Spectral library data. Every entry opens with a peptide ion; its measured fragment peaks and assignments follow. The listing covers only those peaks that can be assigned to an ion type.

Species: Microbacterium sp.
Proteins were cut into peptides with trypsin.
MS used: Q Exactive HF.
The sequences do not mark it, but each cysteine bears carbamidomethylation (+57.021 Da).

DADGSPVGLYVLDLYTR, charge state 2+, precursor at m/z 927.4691
136.08 = 12 <imm(Y)>
159.08 = 46 <a2+>
169.13 = 100 <int(PV-CO)>
175.12 = 54 <y1+>
187.07 = 45 <b2+>
197.13 = 38 <int(PV)>
242.08 = 24 <int(DGS-H2O)>
254.15 = 44 <int(PVG)>
260.09 = 15 <int(DGS)>
276.17 = 28 <y2+>
302.10 = 34 <b3+>
341.11 = 8 <b4-H2O+>
359.12 = 36 <b4+>
367.24 = 28 <int(PVGL)>
428.14 = 30 <b5-H2O+>
439.23 = 13 <y3+>
446.15 = 29 <b5+>
552.32 = 56 <y4+>
667.34 = 37 <y5+>
780.42 = 43 <y6+>
879.49 = 41 <y7+>
1042.55 = 80 <y8+>
1155.64 = 11 <y9+>
1212.67 = 91 <y10+>
1311.74 = 9 <y11+>
1408.78 = 70 <y12+>
Reliability: 0.99

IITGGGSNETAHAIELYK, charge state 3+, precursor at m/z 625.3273
129.10 = 23 <y1-H2O+>
130.09 = 15 <y1-NH3+>
131.08 = 4 <int(TG-CO)>
136.08 = 14 <imm(Y)>
147.11 = 21 <y1+>
159.08 = 6 <int(TG)>
187.14 = 2 <int(IT-CO)>
199.18 = 100 <a2+>
209.10 = 2 <int(AH)>
215.14 = 2 <int(IT)>
216.10 = 2 <int(TGG)>
227.18 = 26 <b2+>
273.12 = 2 <int(TGGG)>
292.17 = 2 <y2-H2O+>
310.18 = 22 <y2+>
423.26 = 8 <y3+>
451.23 = 1 <int(HAIE)>
552.30 = 8 <y4+>
665.38 = 4 <y5+>
736.42 = 10 <y6+>
873.48 = 8 <y7+>
944.53 = 6 <y8+>
1045.58 = 7 <y9+>
1174.60 = 2 <y10+>
1175.62 = 2 <y10+ isotope>
1288.65 = 1 <y11+>
1289.65 = 2 <y11+ isotope>
Reliability: 0.99

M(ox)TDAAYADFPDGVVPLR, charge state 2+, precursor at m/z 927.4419
136.08 = 18 <imm(Y)>
175.12 = 100 <y1+>
221.10 = 19 <a2+>
249.09 = 80 <b2+>
364.12 = 22 <b3+>
385.26 = 93 <y3+>
435.15 = 51 <b4+>
506.19 = 28 <b5+>
640.42 = 78 <y6+>
852.50 = 73 <y8+>
999.56 = 60 <y9+>
1185.63 = 58 <y11+>
1348.69 = 25 <y12+>
Reliability: 0.99